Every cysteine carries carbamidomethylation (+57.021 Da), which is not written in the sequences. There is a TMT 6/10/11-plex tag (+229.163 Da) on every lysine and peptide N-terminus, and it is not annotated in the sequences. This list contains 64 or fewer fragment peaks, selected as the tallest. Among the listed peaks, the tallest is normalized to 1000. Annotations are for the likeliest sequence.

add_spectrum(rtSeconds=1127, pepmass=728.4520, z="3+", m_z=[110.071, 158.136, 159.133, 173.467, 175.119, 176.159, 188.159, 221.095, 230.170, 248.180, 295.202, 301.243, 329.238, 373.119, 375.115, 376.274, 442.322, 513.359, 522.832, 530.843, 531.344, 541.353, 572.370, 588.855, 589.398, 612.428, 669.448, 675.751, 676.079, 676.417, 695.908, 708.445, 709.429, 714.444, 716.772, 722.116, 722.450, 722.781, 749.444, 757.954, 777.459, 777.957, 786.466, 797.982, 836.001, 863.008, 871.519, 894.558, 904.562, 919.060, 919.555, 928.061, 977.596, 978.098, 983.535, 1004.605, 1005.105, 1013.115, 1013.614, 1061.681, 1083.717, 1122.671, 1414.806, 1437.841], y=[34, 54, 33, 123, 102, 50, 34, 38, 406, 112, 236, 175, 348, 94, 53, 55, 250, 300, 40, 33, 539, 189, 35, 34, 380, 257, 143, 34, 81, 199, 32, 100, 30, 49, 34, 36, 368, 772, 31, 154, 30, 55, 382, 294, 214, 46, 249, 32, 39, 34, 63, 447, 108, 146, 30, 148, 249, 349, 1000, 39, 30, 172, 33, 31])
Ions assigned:
mz,ion
175.119,y1
230.170,intact tag
295.202,y3(2+)
301.243,a1
329.238,b1
442.322,b2
513.359,b3
522.832,y5-NH3(2+)
531.344,y5(2+)
572.370,y3-NH3
588.855,y6(2+)
589.398,y3
612.428,b4
669.448,b5
709.429,y9(2+)
722.450,prec-H2O(3+)
722.781,prec-NH3(3+)
749.444,y10-NH3(2+)
757.954,y10(2+)
777.459,y11-H2O(2+)
777.957,y11-NH3(2+)
786.466,y11(2+)
797.982,b12(2+)
836.001,y12(2+)
863.008,y13-NH3(2+)
871.519,y13(2+)
894.558,b8
919.060,y14-H2O(2+)
919.555,y14-NH3(2+)
928.061,y14(2+)
1061.681,y5
1122.671,b10
Best candidate: VLAVGPGALDKDGKR
Confidence: 99%
Formula: C89[13C]12H174N23[15N]3O26 | Mass error: -3.0 ppm | Cleavages seen: 11 of 14 | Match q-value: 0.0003 | Protein: Putative mitochondrial 10 kDa heat shock protein (CTHT_0031390, G0S4L1) | Location: 49-63 | Precursor neutral mass: 2182.334 Da | Order taken from the database: G7-A8, K11-D12, G13-K14

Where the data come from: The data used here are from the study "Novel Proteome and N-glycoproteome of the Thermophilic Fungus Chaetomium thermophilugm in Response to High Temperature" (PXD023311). Organism(s): Thermochaetoides thermophila. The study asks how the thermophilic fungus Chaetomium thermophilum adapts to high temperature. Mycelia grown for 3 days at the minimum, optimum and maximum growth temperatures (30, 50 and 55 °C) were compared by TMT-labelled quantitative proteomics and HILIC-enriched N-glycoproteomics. For digestion, trypsin was used. Recorded with HCD fragmentation (instrument: Q Exactive Plus).